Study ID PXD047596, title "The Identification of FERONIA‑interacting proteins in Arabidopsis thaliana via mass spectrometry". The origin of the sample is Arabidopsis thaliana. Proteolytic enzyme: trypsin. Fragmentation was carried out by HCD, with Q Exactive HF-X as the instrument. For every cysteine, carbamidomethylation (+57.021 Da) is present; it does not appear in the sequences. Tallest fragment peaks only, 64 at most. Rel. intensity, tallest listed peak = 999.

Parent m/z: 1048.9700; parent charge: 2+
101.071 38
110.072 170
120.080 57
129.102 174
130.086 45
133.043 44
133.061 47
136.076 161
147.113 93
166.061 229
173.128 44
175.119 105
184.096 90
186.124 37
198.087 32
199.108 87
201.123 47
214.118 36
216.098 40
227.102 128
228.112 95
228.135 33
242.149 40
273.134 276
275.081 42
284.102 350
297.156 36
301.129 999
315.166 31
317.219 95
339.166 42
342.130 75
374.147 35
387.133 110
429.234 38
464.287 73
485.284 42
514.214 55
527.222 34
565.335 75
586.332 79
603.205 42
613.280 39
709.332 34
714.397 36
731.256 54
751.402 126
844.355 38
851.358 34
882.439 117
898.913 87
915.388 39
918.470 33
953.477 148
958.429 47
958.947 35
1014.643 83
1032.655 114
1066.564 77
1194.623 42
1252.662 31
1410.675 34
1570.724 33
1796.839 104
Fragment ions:
  147.113 y1
  317.219 y3
  464.287 y4
  565.335 y5
  751.402 y7
  882.439 y8
  953.477 y9
  1066.564 y10
  1194.623 y11
  1570.724 y14
  1796.839 y16
  898.913 y16++
  301.129 b2
  527.222 b4
  129.102 y1-H2O
  130.086 y1-NH3
  958.429 y17-H2O++
  273.134 a2
  199.108 internal PE-CO
  227.102 internal PE
  242.149 internal QL
  387.133 internal PEC
  603.205 internal PECSE
  101.071 imm. Q
  110.072 imm. H
  120.080 imm. F
  133.043 imm. C(cam)
  136.076 imm. Y
Possible identities:
#1 YHPECSEQLAMGETFGIK | 0.99
Elemental formula: C91H137N23O30S2 | Explained intensity: 61% | Bond coverage: 11 of 17 | Neutral mass: 2095.925 Da